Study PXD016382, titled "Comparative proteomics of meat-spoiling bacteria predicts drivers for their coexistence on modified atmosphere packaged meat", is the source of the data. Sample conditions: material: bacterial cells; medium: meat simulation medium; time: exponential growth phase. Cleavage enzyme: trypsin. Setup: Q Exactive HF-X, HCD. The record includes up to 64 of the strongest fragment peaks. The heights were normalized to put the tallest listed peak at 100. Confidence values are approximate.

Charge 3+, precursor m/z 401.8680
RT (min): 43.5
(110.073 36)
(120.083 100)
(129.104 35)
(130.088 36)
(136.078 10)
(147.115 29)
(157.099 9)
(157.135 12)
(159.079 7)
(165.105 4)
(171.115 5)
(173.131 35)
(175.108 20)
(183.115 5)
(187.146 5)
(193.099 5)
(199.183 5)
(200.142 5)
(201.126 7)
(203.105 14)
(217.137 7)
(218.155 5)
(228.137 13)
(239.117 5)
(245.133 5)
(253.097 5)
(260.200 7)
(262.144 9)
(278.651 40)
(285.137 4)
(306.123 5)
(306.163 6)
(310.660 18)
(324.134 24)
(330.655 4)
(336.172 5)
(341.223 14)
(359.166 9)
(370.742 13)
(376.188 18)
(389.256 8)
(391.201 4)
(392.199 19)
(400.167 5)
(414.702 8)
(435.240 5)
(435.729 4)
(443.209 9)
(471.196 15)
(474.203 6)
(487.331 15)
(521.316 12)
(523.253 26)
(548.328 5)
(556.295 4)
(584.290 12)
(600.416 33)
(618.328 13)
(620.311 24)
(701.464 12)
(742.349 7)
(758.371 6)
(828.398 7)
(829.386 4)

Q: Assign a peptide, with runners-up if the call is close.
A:
#1 ADHFLPFNDK	firm, 99%

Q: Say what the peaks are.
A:
imm F 120.083
imm H 110.073
y1-NH3 130.088
y1-H2O 129.104
y1 147.115
y4 523.253
b3 324.134
y5 620.311
y5^2+ 310.660
y3 376.188
b5 584.290
y2 262.144
internal-PF-CO 217.137
a2 159.079
internal-PFND 474.203
internal-DH 253.097
internal-PF 245.133
internal-DHF 400.167
b3-H2O 306.123
internal-HF 285.137
a5 556.295